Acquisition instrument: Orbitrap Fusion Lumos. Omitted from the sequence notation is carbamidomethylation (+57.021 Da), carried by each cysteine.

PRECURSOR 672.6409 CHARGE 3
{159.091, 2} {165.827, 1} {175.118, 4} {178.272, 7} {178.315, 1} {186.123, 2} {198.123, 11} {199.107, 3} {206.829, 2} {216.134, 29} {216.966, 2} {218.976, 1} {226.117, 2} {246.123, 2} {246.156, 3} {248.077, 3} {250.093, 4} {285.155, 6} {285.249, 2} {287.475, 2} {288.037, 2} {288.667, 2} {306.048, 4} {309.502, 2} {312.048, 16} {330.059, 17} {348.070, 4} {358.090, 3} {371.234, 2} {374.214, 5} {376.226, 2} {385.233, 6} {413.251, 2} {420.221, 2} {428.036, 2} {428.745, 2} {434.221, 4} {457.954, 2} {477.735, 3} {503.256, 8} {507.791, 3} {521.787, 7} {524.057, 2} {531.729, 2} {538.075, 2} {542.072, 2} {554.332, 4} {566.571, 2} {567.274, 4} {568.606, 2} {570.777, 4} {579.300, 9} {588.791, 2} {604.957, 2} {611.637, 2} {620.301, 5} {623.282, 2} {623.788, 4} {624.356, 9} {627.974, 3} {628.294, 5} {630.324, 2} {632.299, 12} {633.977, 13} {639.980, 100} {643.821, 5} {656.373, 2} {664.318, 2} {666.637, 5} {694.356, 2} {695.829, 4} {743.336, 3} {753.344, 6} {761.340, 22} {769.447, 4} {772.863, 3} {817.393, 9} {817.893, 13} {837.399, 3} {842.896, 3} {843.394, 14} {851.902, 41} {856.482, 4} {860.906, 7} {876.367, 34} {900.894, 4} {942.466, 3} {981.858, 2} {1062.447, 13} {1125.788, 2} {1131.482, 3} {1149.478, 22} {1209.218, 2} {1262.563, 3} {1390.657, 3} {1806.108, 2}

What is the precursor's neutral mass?
That works out to 2014.901 Da: (m/z − 1.00728) × 3.

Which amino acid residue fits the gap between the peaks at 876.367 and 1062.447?
With a residue mass of 186.079, tryptophan (W) matches the gap of 186.080.

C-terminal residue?
Arginine, i.e. R.

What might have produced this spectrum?
1. SKS[Phospho]KDKISWDEEEQAR (fairly confident, 95%)

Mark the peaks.
159.091 = immonium W | 175.118 = y1+ | 198.123 = b2-H2O+ | 199.107 = b2-NH3+ | 216.134 = b2+ | 246.156 = y2+ | 285.155 = b3-H3PO4+ | 374.214 = y3+ | 385.233 = b7-H3PO4++ | 413.251 = b4-H3PO4+ | 428.745 = b8-H3PO4++ | 434.221 = b7++ | 477.735 = b8++ | 503.256 = y4+ | 521.787 = b9-H3PO4++ | 531.729 = y8++ | 570.777 = b9++ | 579.300 = b10-H3PO4++ | 628.294 = b10++ | 632.299 = y5+ | 639.980 = p-H3PO4+++ | 643.821 = b11-H3PO4++ | 656.373 = b6-H3PO4+ | 666.637 = p-H2O+++ | 695.829 = y11++ | 743.336 = y6-H2O+ | 753.344 = y12++ | 761.340 = y6+ | 772.863 = b13-H3PO4++ | 817.393 = y13++ | 817.893 = y13++ isotope | 851.902 = y14-H3PO4++ | 856.482 = b8-H3PO4+ | 876.367 = y7+ | 900.894 = y14++ | 1062.447 = y8+ | 1149.478 = y9+ | 1262.563 = y10+ | 1390.657 = y11+

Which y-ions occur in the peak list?
y1, y2, y3, y4, y5, y6, y7, y8, y9, y10, y11, y12, y13 and y14.